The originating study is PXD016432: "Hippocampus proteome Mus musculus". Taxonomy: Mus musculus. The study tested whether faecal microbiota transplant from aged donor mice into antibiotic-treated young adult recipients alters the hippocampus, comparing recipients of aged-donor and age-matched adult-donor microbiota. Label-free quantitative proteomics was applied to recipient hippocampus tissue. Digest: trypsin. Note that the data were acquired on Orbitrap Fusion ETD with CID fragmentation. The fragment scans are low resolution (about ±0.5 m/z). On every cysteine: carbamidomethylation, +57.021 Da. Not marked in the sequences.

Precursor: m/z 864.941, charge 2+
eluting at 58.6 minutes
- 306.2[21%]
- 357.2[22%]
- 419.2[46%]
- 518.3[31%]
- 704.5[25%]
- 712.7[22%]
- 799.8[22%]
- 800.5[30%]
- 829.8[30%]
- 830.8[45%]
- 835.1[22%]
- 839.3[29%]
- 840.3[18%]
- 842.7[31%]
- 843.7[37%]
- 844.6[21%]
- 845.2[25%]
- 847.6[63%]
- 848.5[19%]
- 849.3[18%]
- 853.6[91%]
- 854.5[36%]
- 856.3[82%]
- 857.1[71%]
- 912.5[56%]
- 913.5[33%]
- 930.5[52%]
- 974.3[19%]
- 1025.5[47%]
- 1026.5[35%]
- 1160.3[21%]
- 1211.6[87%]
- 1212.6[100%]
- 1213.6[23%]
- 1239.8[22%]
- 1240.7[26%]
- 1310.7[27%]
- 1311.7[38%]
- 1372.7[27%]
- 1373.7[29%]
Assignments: no assignments
Proposed peptide: none found
Measured neutral mass: 1727.867 Da